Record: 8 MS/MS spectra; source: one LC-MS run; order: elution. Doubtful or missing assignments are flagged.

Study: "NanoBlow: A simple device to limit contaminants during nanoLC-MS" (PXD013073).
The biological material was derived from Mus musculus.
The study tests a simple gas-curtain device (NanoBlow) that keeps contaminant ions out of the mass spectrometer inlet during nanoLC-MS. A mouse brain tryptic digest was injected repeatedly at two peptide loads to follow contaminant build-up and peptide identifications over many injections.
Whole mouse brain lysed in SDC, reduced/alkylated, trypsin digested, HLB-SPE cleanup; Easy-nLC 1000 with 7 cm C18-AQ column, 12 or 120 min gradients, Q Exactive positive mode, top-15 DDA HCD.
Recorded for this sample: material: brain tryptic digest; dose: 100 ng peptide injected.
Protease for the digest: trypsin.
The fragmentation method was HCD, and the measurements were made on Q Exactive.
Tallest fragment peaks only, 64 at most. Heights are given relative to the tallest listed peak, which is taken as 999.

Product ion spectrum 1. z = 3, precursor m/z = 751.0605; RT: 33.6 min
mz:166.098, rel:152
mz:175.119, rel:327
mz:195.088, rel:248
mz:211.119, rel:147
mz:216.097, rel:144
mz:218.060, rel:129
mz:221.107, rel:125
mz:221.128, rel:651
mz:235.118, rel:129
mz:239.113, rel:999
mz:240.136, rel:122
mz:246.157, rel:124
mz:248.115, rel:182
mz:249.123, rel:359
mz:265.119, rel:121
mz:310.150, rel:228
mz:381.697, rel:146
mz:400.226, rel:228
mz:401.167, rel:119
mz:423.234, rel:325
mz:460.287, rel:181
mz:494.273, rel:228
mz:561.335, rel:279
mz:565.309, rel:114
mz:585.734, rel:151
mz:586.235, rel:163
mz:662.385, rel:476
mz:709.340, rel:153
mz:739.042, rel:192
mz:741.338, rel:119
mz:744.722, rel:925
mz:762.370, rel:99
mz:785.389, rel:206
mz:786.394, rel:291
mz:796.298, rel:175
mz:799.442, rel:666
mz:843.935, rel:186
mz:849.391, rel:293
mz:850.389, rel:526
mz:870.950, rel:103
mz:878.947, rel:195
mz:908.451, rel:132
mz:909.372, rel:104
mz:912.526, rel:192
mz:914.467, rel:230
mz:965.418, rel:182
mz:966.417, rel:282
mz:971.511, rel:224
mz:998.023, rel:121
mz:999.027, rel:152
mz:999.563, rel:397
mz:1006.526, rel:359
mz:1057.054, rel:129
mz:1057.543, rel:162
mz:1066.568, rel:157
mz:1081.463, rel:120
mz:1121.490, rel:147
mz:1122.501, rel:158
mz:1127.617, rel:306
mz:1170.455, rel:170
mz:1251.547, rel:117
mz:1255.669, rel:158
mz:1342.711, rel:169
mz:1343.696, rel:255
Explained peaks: 239.11 b2, 744.72 precursor-H2O+++, 799.44 y7, 662.39 y6, 999.56 y9, 1006.53 y19++, 175.12 y1, 423.23 b4, 1127.62 y10, 561.34 y5, 914.47 y17++, 400.23 y7++, 310.15 b3, 494.27 b5, 878.95 y16++, 912.53 y8, 460.29 y4, 1342.71 y12, 1255.67 y11, 211.12 a2, 381.70 b8-H2O++, 216.10 internal NT, 908.45 b9, 1057.05 y20++, 221.11 b2-H2O, 246.16 y2, 998.02 y19-NH3++, 565.31 b6
Assignment: HTALAANTQSQQSIHTTTLAR as its M+1 isotope
Assignment confidence: 0.90
Modified residues: none; Elemental formula: C93H156N32O33; Source protein: WD repeat-containing protein 7 (Wdr7, Q920I9); Observed mass: 2250.160 Da (M+1 peak); Order not fixed by the main ion series: N7-Q9, T18-L19

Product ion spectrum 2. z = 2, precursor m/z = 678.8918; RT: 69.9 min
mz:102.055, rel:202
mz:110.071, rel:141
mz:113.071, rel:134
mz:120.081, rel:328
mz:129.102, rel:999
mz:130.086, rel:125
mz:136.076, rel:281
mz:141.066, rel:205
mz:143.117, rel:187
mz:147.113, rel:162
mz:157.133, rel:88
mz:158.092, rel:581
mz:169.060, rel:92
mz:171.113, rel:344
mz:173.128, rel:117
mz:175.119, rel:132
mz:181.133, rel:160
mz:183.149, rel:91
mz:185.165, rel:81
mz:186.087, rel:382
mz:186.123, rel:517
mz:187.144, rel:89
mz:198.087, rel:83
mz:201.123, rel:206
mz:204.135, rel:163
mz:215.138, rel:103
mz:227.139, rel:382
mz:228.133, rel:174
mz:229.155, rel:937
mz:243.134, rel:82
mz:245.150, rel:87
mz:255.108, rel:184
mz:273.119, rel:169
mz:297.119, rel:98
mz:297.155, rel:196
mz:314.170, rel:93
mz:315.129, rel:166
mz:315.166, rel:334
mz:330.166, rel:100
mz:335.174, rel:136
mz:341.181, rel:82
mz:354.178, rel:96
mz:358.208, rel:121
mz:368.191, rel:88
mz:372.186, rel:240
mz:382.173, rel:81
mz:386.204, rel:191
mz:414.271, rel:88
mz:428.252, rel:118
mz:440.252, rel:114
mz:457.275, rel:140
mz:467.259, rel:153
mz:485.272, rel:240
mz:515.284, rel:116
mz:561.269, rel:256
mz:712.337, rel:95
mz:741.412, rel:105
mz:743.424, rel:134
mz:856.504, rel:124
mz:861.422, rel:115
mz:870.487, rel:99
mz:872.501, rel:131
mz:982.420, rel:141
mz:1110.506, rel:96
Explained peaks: -
Assignment: unassigned
Observed mass: 1355.769 Da

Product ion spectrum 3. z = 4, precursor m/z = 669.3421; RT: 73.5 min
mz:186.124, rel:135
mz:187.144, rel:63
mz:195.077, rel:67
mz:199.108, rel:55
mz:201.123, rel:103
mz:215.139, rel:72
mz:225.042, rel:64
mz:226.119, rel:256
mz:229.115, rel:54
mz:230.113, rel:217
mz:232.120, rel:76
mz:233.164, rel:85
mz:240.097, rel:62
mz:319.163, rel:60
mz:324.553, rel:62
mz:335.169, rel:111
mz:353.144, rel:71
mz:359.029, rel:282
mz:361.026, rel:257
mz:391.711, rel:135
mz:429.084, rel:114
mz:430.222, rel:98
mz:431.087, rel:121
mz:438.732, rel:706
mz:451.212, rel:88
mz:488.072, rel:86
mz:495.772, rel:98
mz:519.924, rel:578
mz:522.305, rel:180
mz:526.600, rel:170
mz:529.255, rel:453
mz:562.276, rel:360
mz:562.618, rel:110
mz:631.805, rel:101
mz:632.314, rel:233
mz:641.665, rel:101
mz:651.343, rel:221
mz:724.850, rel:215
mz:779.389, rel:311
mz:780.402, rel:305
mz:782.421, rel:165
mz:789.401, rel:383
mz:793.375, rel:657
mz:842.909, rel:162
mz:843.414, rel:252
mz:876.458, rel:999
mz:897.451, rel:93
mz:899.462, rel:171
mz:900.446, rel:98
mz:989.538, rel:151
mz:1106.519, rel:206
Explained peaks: 876.46 y7, 438.73 y7++, 793.38 b13++, 529.26 b13+++, 562.28 b14+++, 226.12 internal PQ, 843.41 b14++ iso1, 632.31 b16+++, 651.34 y5, 724.85 b12++, 522.31 y4, 899.46 b15++, 782.42 b7, 842.91 b14++, 989.54 y8, 391.71 b7++, 335.17 b6++, 201.12 internal SI, 631.81 b11++, 430.22 y7-NH3++
Assignment: TRPAQDLVDHEWHVLPQESIFR as its M+1 isotope
Assignment confidence: 0.90
Modified residues: none; Elemental formula: C120H181N35O35; Source protein: Acetylcholinesterase (Ache, P21836); Observed mass: 2673.339 Da (M+1 peak); Order not fixed by the main ion series: T1-D6, V8-E11, S19-R22

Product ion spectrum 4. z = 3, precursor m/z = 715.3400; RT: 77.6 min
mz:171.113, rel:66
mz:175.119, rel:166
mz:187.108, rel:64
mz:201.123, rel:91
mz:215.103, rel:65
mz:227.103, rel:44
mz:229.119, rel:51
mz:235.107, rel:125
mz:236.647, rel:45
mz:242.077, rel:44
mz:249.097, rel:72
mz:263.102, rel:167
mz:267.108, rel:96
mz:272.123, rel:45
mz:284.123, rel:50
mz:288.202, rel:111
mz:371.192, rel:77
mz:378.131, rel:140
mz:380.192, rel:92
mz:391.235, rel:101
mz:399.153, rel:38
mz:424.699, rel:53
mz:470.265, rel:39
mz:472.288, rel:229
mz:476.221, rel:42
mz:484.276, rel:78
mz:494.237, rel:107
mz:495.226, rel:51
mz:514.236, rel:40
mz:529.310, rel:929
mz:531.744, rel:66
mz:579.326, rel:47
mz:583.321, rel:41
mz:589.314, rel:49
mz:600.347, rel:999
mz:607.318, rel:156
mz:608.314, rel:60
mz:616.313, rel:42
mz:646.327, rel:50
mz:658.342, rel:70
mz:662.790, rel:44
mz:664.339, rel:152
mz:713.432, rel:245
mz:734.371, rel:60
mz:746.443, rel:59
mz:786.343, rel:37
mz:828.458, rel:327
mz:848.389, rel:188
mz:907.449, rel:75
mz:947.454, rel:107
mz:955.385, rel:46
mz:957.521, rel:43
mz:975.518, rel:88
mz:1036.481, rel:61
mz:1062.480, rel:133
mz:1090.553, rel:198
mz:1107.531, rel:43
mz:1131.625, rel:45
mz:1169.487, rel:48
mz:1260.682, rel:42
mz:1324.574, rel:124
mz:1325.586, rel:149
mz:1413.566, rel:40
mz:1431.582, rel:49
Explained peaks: -
Assignment: no confident match
Observed mass: 2142.998 Da

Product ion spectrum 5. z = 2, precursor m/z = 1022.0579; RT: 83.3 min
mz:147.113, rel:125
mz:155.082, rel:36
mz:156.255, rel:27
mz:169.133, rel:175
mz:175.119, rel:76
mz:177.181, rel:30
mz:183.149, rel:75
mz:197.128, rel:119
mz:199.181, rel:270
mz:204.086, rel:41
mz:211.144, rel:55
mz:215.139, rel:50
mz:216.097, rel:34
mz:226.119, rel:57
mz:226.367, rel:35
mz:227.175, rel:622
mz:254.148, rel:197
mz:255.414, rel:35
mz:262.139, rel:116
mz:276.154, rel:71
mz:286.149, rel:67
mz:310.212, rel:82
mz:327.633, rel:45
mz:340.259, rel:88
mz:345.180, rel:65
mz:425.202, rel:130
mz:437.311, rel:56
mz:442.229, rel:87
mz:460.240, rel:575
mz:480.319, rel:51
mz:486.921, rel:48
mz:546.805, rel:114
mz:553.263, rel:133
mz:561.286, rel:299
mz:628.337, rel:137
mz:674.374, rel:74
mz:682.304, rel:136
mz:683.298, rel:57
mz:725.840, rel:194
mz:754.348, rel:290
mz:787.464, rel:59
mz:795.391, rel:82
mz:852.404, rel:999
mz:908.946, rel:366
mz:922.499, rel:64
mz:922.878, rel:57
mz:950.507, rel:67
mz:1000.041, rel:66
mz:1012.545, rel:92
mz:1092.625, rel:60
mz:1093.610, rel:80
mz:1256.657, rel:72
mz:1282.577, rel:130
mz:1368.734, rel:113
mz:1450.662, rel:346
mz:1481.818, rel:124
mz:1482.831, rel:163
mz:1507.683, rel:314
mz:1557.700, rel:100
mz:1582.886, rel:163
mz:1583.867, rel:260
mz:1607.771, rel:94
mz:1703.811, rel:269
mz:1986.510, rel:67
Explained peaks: 460.24 y4, 561.29 y5, 1482.83 b13 iso1, 1582.89 b14, 628.34 b11++, 147.11 y1, 1481.82 b13, 546.81 b10++, 1368.73 b12, 1012.55 precursor-H2O++, 442.23 y4-H2O, 674.37 y6, 276.15 y2, 286.15 b2, 950.51 y8, 345.18 y3-H2O, 922.50 b8, 1092.63 b10, 787.46 y7
Assignment: REPLPSLEAVYLITPSEK as its M+1 isotope
Assignment confidence: 0.40
Observed mass: 2042.101 Da (M+1 peak)

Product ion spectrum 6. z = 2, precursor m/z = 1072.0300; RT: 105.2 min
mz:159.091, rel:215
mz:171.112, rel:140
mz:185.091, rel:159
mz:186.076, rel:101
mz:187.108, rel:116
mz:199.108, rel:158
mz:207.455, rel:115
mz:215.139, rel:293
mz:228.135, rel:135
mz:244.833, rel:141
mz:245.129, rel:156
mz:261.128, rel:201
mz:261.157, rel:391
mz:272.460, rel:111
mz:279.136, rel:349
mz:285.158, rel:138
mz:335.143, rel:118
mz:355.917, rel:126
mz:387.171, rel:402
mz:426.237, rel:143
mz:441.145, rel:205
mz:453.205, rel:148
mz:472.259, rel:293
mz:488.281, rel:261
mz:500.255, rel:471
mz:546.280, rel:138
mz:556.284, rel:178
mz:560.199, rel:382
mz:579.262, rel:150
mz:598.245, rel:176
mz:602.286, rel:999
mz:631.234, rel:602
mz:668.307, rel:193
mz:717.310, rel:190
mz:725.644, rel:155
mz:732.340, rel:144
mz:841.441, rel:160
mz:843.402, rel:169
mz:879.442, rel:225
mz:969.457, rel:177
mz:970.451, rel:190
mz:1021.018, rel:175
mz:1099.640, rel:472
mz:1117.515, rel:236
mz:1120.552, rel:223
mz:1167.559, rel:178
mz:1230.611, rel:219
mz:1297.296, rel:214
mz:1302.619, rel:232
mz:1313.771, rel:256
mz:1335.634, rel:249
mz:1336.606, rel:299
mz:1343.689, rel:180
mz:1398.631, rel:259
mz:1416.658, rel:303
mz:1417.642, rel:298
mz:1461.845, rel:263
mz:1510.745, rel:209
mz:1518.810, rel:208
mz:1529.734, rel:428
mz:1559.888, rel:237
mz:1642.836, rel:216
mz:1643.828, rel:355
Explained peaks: 500.26 b5, 1529.73 y13, 387.17 b4, 261.16 y2, 1643.83 y14 iso1, 1416.66 y12, 472.26 a5, 488.28 y4, 1398.63 y12-H2O, 1117.52 y9, 1230.61 y10, 1642.84 y14, 970.45 y8-H2O, 1021.02 y18++, 841.44 b8, 199.11 b2, 171.11 a2
Assignment: TPMGIILDALEQQEDNINK as its M+1 isotope
Assignment confidence: 0.85
Modified residues: none; Elemental formula: C91H152N24O33S; Source protein: PRA1 family protein 3 (Arl6ip5, Q8R5J9); Observed mass: 2142.045 Da (M+1 peak); Order not fixed by the main ion series: M3-G4, E11-D15, N16-I17, N18-K19

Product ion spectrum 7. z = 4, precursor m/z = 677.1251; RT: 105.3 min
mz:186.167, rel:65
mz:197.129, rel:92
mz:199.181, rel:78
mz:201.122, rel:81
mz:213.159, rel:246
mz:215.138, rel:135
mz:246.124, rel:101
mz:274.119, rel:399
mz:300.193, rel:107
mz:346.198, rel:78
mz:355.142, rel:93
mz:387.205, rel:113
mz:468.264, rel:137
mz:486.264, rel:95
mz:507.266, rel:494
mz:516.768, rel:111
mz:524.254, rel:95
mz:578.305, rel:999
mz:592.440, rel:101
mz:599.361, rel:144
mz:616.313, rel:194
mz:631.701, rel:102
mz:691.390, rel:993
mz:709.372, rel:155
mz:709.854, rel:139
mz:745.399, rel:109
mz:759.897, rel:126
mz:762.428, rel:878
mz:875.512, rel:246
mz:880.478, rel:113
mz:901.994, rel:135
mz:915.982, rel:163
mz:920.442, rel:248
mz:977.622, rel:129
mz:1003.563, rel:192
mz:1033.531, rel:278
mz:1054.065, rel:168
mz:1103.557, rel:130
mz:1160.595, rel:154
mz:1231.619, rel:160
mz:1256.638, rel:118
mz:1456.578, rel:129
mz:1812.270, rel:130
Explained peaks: 578.31 y5, 691.39 y6, 762.43 y7, 507.27 y4, 274.12 internal SW, 875.51 y8, 213.16 b2, 1003.56 y10, 1054.07 y20++, 915.98 b17++, 599.36 b5, 468.26 b4-H2O, 759.90 b13++, 387.21 internal LSW, 745.40 y7-NH3, 300.19 b3, 246.12 internal SW-CO, 486.26 b4, 201.12 internal LS, 346.20 y6++
Assignment: VLSWIPSNN(deam)HQLQLAGALAIANFAR
Assignment confidence: 0.30
Runners-up: VLSWIPSN(deam)NHQLQLAGALAIANFAR 0.25; VLSWIPSNNHQLQ(deam)LAGALAIANFAR 0.15; VLSWIPSNNHQ(deam)LQLAGALAIANFAR 0.15
Observed mass: 2704.471 Da

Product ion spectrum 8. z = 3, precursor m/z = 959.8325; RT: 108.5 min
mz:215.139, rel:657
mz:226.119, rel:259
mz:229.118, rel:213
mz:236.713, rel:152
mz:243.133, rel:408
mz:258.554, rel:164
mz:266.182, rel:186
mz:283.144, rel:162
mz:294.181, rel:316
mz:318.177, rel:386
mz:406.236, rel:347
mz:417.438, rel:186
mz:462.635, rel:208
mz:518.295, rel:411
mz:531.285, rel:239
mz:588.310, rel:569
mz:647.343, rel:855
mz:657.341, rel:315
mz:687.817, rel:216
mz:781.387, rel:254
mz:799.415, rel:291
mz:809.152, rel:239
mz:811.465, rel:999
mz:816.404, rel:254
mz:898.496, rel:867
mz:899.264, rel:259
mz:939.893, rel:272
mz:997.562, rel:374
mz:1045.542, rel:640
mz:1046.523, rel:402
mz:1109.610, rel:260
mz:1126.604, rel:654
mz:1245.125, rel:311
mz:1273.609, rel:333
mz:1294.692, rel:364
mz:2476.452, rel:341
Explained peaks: 811.47 y8, 898.50 y9, 1126.60 y11, 518.30 y5, 318.18 y3, 997.56 y10, 406.24 y8++, 294.18 internal PPV, 816.40 b7
Assignment: EPLFETVTSLDSFGNLEVSPPVTVNGK as its M+1 isotope
Assignment confidence: 0.85
Modified residues: none; Elemental formula: C129H202N30O44; Source protein: Protein-arginine deiminase type-2 (Padi2, Q08642); Observed mass: 2876.476 Da (M+1 peak); Order not fixed by the main ion series: E1-V7, T8-L16, P20-V22, T23-V24, N25-K27